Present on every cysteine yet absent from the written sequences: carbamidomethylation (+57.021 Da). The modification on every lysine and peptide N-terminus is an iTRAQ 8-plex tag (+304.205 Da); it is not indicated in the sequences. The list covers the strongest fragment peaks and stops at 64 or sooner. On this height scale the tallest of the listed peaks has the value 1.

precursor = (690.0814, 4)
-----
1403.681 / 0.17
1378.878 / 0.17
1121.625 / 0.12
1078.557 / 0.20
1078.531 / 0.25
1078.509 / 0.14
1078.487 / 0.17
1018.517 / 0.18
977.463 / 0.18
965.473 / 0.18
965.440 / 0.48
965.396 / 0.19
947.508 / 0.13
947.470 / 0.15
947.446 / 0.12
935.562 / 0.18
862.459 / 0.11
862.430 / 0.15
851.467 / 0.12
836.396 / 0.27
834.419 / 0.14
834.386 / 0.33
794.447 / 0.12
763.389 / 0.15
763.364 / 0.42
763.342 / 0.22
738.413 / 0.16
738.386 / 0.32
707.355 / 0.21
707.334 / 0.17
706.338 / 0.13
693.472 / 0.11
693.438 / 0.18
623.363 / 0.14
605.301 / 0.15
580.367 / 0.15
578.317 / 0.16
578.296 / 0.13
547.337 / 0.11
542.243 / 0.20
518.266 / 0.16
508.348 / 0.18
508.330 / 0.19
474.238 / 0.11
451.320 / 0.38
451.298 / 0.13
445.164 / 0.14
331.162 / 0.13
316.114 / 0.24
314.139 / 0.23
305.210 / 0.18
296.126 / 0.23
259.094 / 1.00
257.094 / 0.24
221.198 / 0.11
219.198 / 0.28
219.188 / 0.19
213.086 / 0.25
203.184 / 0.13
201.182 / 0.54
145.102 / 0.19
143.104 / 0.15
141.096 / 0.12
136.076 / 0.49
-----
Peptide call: SGEEEELYLPDTIDVGTSSQQR [99%]
Mods: only the fixed ones; Molecular formula: C109[13C]7H185N30[15N]O46; Calculated mass: 2756.3295 Da; Bond coverage: 12 of 21; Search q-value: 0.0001; Precursor neutral mass: 2756.296 Da; Residues whose order the peaks leave open: S1-E3, Y8-L9, P10-I13, S19-R22
What each peak is:
-----
1403.681 / 0.17 y13
1378.878 / 0.17 unassigned
1121.625 / 0.12 unassigned
1078.557 / 0.20 unassigned
1078.531 / 0.25 b7
1078.509 / 0.14 unassigned
1078.487 / 0.17 unassigned
1018.517 / 0.18 unassigned
977.463 / 0.18 y9
965.473 / 0.18 unassigned
965.440 / 0.48 b6
965.396 / 0.19 unassigned
947.508 / 0.13 unassigned
947.470 / 0.15 unassigned
947.446 / 0.12 unassigned
935.562 / 0.18 unassigned
862.459 / 0.11 unassigned
862.430 / 0.15 y8
851.467 / 0.12 unassigned
836.396 / 0.27 b5
834.419 / 0.14 unassigned
834.386 / 0.33 unassigned
794.447 / 0.12 unassigned
763.389 / 0.15 unassigned
763.364 / 0.42 y7
763.342 / 0.22 unassigned
738.413 / 0.16 unassigned
738.386 / 0.32 unassigned
707.355 / 0.21 b4
707.334 / 0.17 unassigned
706.338 / 0.13 y6
693.472 / 0.11 unassigned
693.438 / 0.18 unassigned
623.363 / 0.14 unassigned
605.301 / 0.15 y5
580.367 / 0.15 unassigned
578.317 / 0.16 b3
578.296 / 0.13 unassigned
547.337 / 0.11 unassigned
542.243 / 0.20 internal PDTID
518.266 / 0.16 y4
508.348 / 0.18 unassigned
508.330 / 0.19 unassigned
474.238 / 0.11 unassigned
451.320 / 0.38 unassigned
451.298 / 0.13 unassigned
445.164 / 0.14 unassigned
331.162 / 0.13 unassigned
316.114 / 0.24 internal GEE
314.139 / 0.23 unassigned
305.210 / 0.18 intact tag
296.126 / 0.23 unassigned
259.094 / 1.00 unassigned
257.094 / 0.24 unassigned
221.198 / 0.11 unassigned
219.198 / 0.28 unassigned
219.188 / 0.19 unassigned
213.086 / 0.25 unassigned
203.184 / 0.13 unassigned
201.182 / 0.54 unassigned
145.102 / 0.19 unassigned
143.104 / 0.15 unassigned
141.096 / 0.12 unassigned
136.076 / 0.49 imm(Y)
-----

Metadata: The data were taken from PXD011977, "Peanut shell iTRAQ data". The sample analysed here came from Arachis hypogaea. Experimental condition: run type: fraction series; material: shell; extract: high-pH reversed-phase peptide fraction; itraq channels: mixed treatment conditions. Proteins were digested with trypsin. Instrument: TripleTOF 5600.